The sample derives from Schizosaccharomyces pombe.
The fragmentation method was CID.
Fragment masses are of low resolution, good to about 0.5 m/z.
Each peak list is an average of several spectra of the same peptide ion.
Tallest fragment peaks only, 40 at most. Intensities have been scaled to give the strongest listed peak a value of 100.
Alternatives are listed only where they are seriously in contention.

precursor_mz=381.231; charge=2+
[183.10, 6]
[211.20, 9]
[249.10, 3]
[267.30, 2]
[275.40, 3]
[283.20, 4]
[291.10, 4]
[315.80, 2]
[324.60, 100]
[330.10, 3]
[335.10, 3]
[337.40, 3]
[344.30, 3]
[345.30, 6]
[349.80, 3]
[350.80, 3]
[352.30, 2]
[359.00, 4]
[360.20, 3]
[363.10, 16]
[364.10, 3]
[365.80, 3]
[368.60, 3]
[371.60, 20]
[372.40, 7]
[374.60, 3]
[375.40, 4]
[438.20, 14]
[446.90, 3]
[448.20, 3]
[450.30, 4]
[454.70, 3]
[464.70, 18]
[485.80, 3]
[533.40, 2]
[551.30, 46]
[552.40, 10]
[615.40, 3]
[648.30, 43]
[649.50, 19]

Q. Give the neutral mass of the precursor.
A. The expression (m/z − 1.00728) × 2 evaluates to 760.447 Da.

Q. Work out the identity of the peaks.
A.
438.20: y4
551.30: y5
648.30: y6
324.60: y6^2
211.20: b2
615.40: b6
450.30: b5-H2O
183.10: a2
552.40: y5+i

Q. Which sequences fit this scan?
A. LPLSGFK
Confidence: firm, 98%

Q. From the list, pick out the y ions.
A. y4, y5 and y6.

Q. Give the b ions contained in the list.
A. b2 and b6.

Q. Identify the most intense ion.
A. Ion: y6^2. m/z: 324.60. Corresponds to the last 6 residues (PLSGFK), charge 2+.